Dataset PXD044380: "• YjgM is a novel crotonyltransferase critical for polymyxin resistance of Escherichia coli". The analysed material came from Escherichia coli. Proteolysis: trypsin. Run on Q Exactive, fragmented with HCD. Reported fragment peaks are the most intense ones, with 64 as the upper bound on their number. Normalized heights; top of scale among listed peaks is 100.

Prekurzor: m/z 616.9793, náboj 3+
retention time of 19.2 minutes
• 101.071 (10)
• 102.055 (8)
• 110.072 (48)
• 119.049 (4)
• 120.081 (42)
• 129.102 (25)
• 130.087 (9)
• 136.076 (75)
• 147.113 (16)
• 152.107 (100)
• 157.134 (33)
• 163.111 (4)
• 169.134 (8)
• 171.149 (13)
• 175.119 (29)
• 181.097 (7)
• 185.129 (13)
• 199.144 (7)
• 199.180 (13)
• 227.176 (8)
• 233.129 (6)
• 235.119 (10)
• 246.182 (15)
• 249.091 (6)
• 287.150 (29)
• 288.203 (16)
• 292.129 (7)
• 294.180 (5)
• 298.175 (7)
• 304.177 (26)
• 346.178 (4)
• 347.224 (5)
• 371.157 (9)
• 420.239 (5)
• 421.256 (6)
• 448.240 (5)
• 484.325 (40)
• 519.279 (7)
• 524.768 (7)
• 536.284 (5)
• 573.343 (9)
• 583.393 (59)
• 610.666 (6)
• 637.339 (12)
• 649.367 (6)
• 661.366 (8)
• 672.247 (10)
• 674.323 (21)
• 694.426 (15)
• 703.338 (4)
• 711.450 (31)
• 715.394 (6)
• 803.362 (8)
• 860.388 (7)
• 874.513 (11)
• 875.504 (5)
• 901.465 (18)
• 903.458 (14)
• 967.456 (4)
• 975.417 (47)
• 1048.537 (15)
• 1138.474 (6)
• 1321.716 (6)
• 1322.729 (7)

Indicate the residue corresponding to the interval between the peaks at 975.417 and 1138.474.
That is a gap of 163.057, so it matches tyrosine (Y) (residue mass 163.063).

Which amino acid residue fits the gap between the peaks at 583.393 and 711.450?
Subtraction gives 128.057, which matches the residue mass of glutamine (Q) (128.059).

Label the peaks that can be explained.
immonium Q at 101.071 | immonium E at 102.055 | immonium F at 120.081 | immonium Y at 136.076 | y1 at 175.119 | b2-NH3 at 287.150 | y2 at 288.203 | int. YQ at 292.129 | b2 at 304.177 | int. PGTD at 371.157 | y3 at 484.325 | y4 at 583.393 | b6 at 674.323 | y5-NH3 at 694.426 | y5 at 711.450 | b7 at 803.362 | b8 at 860.388 | y6 at 874.513 | b9 at 975.417 | b10 at 1138.474

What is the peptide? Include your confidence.
FRPGTDEGDYQVK(+68.03)LR
Confidence in the match: very high
Alternative assignments: none found

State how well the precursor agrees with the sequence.
From the calculated m/z, 616.9795, an error of -0.3 ppm follows.

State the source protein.
Translation initiation factor IF-3 (infC, P0A709), residues 98 to 112.

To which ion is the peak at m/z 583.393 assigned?
Ion y4 is the peak at m/z 583.393: the last 4 residues (VKLR), charge 1+.

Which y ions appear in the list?
y1, y2, y3, y4, y5 and y6.